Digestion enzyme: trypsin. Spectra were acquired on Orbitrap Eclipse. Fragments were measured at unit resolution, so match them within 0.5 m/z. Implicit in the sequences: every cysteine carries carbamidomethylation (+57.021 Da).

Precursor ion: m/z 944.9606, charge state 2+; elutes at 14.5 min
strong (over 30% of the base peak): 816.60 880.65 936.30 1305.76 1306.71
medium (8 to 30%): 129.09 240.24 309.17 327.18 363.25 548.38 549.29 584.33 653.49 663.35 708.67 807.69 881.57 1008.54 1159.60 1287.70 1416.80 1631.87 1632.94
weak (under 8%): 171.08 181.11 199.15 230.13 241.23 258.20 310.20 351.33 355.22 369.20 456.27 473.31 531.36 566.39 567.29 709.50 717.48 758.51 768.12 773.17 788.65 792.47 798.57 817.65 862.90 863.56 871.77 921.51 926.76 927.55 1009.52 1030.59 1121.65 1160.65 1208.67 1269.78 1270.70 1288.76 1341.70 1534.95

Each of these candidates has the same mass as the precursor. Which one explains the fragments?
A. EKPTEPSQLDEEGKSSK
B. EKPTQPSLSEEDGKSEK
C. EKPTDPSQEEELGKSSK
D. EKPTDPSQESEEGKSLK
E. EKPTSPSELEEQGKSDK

Best fit: B

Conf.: 0.99
Peaks accounted for:
m/z 363.25: y3
m/z 548.38: y5
m/z 792.47: y7
m/z 921.51: y8
m/z 1008.54: y9
m/z 1121.65: y10
m/z 1305.76: y12
m/z 717.48: y13++
m/z 768.12: y14++
m/z 1631.87: y15
m/z 816.60: y15++
m/z 880.65: y16++
m/z 355.22: b3
m/z 456.27: b4
m/z 584.33: b5
m/z 881.57: b8
m/z 1341.70: b12
m/z 129.09: y1-H2O
m/z 473.31: y4-H2O
m/z 531.36: y5-NH3
m/z 1287.70: y12-H2O
m/z 1416.80: y13-NH3
m/z 708.67: y13-H2O++
m/z 240.24: b2-H2O
m/z 566.39: b5-H2O
m/z 863.56: b8-H2O
m/z 230.13: a2
m/z 327.18: a3
m/z 653.49: y12++ or a6
m/z 663.35: y6 or b6-H2O
m/z 807.69: b15++ or y15-H2O++
m/z 936.30: precursor-H2O++
m/z 549.29: y5 isotope
m/z 1009.52: y9 isotope
m/z 1306.71: y12 isotope
m/z 1632.94: y15 isotope